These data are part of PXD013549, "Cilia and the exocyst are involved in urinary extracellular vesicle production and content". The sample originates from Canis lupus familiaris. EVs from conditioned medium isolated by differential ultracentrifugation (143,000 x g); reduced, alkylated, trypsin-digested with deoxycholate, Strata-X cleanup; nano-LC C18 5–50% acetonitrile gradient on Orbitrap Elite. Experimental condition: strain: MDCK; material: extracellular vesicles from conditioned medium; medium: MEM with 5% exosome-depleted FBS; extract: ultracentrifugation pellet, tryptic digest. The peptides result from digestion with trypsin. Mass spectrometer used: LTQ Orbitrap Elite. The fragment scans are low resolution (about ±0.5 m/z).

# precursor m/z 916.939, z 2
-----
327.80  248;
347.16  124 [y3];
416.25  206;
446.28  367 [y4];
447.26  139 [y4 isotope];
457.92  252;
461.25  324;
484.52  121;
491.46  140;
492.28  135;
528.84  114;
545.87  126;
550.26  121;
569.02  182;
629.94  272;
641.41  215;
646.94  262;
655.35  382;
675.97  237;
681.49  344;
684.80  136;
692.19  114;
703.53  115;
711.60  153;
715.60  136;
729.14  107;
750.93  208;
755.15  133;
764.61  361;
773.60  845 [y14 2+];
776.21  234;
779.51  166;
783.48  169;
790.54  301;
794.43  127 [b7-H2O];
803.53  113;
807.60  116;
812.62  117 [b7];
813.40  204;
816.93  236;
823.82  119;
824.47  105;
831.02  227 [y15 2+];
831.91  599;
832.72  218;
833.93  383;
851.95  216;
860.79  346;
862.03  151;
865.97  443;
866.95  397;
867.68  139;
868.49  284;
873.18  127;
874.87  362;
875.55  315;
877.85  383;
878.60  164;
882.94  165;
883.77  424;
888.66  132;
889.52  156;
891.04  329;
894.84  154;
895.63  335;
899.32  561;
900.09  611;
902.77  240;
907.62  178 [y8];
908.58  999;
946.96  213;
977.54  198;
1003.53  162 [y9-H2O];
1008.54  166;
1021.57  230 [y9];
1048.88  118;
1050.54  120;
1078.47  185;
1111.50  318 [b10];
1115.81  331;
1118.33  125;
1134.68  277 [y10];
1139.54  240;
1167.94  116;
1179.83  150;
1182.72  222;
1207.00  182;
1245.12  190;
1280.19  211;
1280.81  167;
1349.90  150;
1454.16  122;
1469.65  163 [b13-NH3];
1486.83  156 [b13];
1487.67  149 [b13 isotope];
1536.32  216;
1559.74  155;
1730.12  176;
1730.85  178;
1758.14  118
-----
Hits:
#1 [Carbamidomethyl]-DDPVTNLNNAFEVAEK (prob. 80%)
#2 D[Carbamidomethyl]DPVTNLNNAFEVAEK (prob. 10%)
#3 another sequence or form (prob. 10%)
Protein match: Actinin alpha 4 (ACTN4, A0A8C0N6D7); Protein positions: 218-233; Measured neutral mass: 1831.863 Da